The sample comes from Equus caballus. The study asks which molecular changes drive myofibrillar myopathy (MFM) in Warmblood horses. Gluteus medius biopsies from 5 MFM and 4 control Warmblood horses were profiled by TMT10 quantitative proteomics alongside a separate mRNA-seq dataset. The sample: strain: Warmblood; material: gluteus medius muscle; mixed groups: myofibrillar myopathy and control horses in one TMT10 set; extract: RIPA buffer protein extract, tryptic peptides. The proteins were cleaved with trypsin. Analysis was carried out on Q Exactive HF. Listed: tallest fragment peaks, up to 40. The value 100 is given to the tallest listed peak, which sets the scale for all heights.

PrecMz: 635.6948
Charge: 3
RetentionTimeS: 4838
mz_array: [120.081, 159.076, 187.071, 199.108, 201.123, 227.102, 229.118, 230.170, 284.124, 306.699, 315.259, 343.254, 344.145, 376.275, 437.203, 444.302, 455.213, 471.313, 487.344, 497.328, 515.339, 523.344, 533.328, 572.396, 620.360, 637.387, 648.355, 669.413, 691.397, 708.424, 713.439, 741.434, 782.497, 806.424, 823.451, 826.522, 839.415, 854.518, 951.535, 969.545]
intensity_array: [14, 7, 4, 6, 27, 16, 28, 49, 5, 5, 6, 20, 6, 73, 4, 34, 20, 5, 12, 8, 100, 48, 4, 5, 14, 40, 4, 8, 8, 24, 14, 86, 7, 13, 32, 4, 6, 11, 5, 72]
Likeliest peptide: [TMT6plex]-LTAPELDIDANFK[TMT6plex] - confident, 99%
Molecular formula: C81[13C]8H143N17[15N]2O26; Mass error: -1.8 ppm; Backbone bonds with an ion: 11 of 12; Protein: Titin (TTN, A0A5F5PKC5); Organism: Equus caballus; Observed mass: 1904.063 Da; Residues the ladder does not order: P4-E5
Peak assignments: 515.339 [b3] | 741.434 [b5] | 376.275 [y1] | 969.545 [b7] | 230.170 [whole tag] | 523.344 [y2] | 637.387 [y3] | 444.302 [b2] | 823.451 [y5] | 229.118 [internal LD] | 201.123 [internal LD-28] | 708.424 [y4] | 343.254 [b1] | 455.213 [internal PELD] | 227.102 [internal PE] | 713.439 [a5] | 620.360 [y3-17] | 120.081 [imm(F)] | 806.424 [y5-17] | 487.344 [a3] | 854.518 [b6] | 497.328 [b3-18] | 691.397 [y4-17] | 159.076 [internal DA-28] | 315.259 [a1] | 344.145 [internal DID] | 199.108 [internal PE-28] | 951.535 [b7-18] | 187.071 [internal DA] | 826.522 [a6]